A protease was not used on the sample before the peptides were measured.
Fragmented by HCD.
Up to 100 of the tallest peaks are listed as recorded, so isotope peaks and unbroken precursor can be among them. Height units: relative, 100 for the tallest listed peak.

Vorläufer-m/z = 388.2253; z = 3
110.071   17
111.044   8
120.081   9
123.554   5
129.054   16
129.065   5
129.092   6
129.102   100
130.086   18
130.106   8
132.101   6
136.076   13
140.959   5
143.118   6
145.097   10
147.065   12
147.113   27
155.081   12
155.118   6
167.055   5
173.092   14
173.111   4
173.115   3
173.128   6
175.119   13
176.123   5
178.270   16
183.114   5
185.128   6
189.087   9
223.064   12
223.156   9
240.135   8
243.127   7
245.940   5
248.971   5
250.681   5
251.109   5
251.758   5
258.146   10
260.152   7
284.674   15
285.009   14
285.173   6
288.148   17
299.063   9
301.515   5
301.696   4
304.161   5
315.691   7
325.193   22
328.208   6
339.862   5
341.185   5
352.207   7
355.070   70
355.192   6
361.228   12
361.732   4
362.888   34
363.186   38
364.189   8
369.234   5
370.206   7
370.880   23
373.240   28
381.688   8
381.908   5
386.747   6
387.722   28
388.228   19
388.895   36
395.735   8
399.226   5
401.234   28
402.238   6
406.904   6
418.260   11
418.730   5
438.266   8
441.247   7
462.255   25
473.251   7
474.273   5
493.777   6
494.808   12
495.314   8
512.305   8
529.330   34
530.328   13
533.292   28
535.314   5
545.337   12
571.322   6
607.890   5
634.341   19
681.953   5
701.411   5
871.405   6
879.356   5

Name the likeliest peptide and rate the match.
1. RMLKTAVSEK (0.99)

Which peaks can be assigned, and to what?
mz,ion
129.102,y1-H2O
130.086,y1-NH3
130.106,y1-H2O isotope
147.113,y1
173.092,y3-H2O++
258.146,y2-H2O
260.152,a2
288.148,b2
315.691,b5++
363.186,y3
364.189,y3 isotope
373.240,a3
388.228,prec+++
401.234,b3
402.238,b3 isotope
438.266,y8++
462.255,y4
474.273,int. MLKT
512.305,b4-NH3
529.330,b4
530.328,b4 isotope
533.292,y5
634.341,y6
701.411,b6

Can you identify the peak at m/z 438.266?
At m/z 438.266: y8++, corresponding to the last 8 residues (LKTAVSEK), charge 2+.

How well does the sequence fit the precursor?
The m/z should be 388.2253 in theory, so the error is +0.1 ppm.